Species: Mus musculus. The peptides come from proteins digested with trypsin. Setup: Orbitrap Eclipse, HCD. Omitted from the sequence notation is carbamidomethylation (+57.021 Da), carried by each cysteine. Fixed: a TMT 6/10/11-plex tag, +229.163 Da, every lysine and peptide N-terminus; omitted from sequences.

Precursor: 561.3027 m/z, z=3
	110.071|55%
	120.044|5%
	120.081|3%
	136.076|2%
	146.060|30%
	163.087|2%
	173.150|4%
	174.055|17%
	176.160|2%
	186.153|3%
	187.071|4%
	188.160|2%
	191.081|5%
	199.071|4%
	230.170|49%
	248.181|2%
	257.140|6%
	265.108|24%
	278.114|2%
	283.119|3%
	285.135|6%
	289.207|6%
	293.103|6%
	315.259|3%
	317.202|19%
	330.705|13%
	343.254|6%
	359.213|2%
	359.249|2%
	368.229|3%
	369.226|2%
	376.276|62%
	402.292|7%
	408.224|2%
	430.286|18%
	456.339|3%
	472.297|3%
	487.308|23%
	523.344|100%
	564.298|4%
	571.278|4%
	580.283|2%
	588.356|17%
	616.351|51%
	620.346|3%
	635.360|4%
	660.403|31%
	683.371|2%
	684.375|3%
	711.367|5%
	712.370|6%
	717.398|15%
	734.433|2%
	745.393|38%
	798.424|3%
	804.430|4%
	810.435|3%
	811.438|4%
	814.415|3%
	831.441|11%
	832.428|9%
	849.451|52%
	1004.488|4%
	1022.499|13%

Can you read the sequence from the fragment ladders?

The precursor appears at m/z 561.3027 with charge 3+; its neutral mass is 1680.886 Da.

y ions in order from the C-terminus, measured from water plus a proton (19.018):
y1 376.276: +357.258 = K(+229.16)
y2 523.344: +147.068 = F
y3 660.403: +137.059 = H
Delta mass, final y ion to intact peptide (MH+): 1021.49 = a gap (residues unknown)

Stepping through the b ions from the N-terminus, beginning from a proton (1.007):
b1 317.202: +316.195 = S with the terminal +229.16
b2 430.286: +113.084 = L/I
b3 487.308: +57.022 = G
b4 616.351: +129.043 = E
b5 745.393: +129.042 = E
b6 832.428: +87.035 = S
b7 1022.499: +190.071 = W(+3.99)
Whole peptide (MH+, less water) minus the last b ion: 641.38 = a gap (residues unknown)

The matched sequence, SLGEESW[Trp->Kynurenin]HFK, has a theoretical mass of 1680.888 Da. The mass differences alone cannot distinguish L from I.

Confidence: good
Explained peaks: y_1 at 376.276 | y_2 at 523.344 | y_3 at 660.403 | y_3(2+) at 330.705 | b_1 at 317.202 | b_2 at 430.286 | b_3 at 487.308 | b_4 at 616.351 | b_5 at 745.393 | b_6 at 832.428 | b_7 at 1022.499 | b_8(2+) at 580.283 | y_1-NH3 at 359.249 | b_6-H2O at 814.415 | b_7-H2O at 1004.488 | b_8-H2O(2+) at 571.278 | a_1 at 289.207 | a_2 at 402.292 | a_4 at 588.356 | a_5 at 717.398 | a_6 at 804.430 | internal GE at 187.071 | internal HF-CO at 257.140 | internal SW[Trp->Kynurenin] at 278.114 | internal HF at 285.135 | imm. H at 110.071 | imm. F at 120.081 | whole tag at 230.170